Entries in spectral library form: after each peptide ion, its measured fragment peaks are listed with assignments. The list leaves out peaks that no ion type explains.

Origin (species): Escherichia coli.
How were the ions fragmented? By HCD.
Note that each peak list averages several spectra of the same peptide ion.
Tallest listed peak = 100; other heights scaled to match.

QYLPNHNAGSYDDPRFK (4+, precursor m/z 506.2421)
147.113 9 y1
158.093 4 internal NA-CO
186.088 4 internal NA
212.104 4 internal PN
223.109 6 internal SY-CO
251.103 3 internal SY
254.162 13 internal PR
264.135 9 a2
265.660 6 y4-NH3++
274.123 14 b2-H2O
274.172 100 y4++
279.099 4 internal YD
292.130 4 b2
294.183 3 y2
331.686 4 y5++
349.163 4 internal PNH
368.184 4 b6-H2O++
387.204 11 b3-H2O
394.127 3 internal YDD
401.231 4 internal PRF
405.214 3 b3
425.206 7 b7-H2O++
450.284 5 y3
460.724 3 b8-H2O++
463.207 4 internal PNHN
470.732 5 y7++
529.327 4 y4-H2O
530.314 5 y4-NH3
532.751 3 b10-H2O++
534.246 8 y9-NH3++
539.921 8 y14+++
542.759 4 y9++
547.337 68 y4
578.278 4 y10++
591.269 3 internal PNHNAG
598.301 8 b5-H2O
635.300 3 y11++
662.367 3 y5
703.829 4 y12++
729.311 4 b13-H2O++
777.392 6 y6
940.459 3 y7
1084.510 3 y9
Assignment confidence: high

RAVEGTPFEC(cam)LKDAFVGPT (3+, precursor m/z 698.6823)
199.107 19 y2-H2O
217.118 100 y2
256.128 55 y3-H2O
274.139 43 y3
286.139 7 internal VEG
334.139 15 internal DAF
456.255 9 b4
614.324 55 b6
752.363 17 b13++
787.885 12 b14++
858.441 11 b8
987.491 29 b9
1147.519 16 b10
1232.607 18 a11
1260.605 30 b11
Assignment confidence: high

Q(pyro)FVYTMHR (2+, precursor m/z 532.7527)
110.070 10 imm H
120.080 17 imm F
136.074 69 imm Y
158.091 10 y1-NH3
175.117 53 y1
231.110 14 a2
259.106 11 b2
312.176 15 y2
330.180 15 a3
345.162 9 y5-H2O++
354.163 34 y5++
358.171 22 b3
443.214 41 y3
521.231 9 b4
544.261 98 y4
707.323 100 y5
788.391 14 y6-H2O
789.377 10 y6-NH3
806.384 19 y6
Assignment confidence: high